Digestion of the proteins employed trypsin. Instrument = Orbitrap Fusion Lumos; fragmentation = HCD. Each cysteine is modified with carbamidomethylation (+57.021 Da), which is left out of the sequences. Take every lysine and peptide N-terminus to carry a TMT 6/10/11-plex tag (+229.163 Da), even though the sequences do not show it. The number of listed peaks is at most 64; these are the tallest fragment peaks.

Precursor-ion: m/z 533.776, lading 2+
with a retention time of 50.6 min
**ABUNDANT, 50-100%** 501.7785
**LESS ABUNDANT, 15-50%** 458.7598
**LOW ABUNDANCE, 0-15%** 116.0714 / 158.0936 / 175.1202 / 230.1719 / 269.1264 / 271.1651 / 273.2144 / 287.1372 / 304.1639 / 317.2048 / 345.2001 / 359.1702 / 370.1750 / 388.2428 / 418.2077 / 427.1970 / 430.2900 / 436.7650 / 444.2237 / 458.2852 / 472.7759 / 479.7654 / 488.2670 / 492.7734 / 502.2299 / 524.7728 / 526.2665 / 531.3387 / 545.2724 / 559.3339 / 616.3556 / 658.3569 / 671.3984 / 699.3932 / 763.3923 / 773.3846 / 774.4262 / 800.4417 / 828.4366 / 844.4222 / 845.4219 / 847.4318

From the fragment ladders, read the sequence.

A neutral mass of 1065.537 Da follows from the precursor at m/z 533.776 with charge 2+.

b series (read from the N-terminus; start 1.007, a proton):
b1 345.2001: +344.1928 = D with the terminal +229.16
b2 458.2852: +113.0851 = L/I
b3 559.3339: +101.0487 = T
b4 616.3556: +57.0217 = G
b5 763.3923: +147.0367 = M(+15.99)
Delta (MH+ - H2O - last b): 285.14 = maybe E + R, or V + W; order not shown

Partial sequence: DLTGM[Oxidation][285.14 Da]. L stands for leucine or isoleucine, which have the same mass.

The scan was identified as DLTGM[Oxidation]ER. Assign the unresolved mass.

285.14 Da is ER, whose residues add up to 285.144.
The peptide's calculated mass is 1065.533 Da.

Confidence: 99%
Peak assignments: 158.0936 = y1-NH3, 175.1202 = y1, 230.1719 = intact tag, 287.1372 = y2-NH3, 304.1639 = y2, 317.2048 = a1, 345.2001 = b1, 430.2900 = a2, 444.2237 = y4-CH4SO, 458.2852 = b2, 501.7785 = p-CH4SO(2+), 524.7728 = p-H2O(2+), 531.3387 = a3, 545.2724 = y5-CH4SO, 559.3339 = b3, 616.3556 = b4, 658.3569 = y6-CH4SO, 699.3932 = b5-CH4SO, 763.3923 = b5, 828.4366 = b6-CH4SO